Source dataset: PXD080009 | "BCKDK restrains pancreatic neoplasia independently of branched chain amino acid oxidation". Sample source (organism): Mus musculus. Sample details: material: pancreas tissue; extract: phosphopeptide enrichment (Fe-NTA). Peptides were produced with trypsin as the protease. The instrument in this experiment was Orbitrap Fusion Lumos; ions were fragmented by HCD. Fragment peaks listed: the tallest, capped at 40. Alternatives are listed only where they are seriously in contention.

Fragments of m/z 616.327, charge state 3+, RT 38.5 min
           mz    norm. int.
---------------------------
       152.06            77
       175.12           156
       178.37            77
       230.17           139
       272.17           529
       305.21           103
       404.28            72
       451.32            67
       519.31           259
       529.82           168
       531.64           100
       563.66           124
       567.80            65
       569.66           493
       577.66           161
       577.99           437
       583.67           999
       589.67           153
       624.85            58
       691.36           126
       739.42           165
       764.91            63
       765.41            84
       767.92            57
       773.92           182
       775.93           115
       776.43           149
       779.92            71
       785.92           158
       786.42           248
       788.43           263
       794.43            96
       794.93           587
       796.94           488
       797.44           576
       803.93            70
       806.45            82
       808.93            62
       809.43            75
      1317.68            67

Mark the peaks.
y(1) +R (175.12), y(2) +P (272.17), b(1) +(tmtpro)-V (404.28), b(2) +D (519.31), b(4) +GD (691.36), y(6)-H3PO4²⁺ (529.82), b(8)-H3PO4²⁺ (739.42), precursor-H3PO4³⁺ (583.67), intact tag (305.21)

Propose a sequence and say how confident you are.
#1 (tmtpro)-VDGDREK(tmtpro)S(ph)PR, 99%

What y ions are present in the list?
y1 and y2.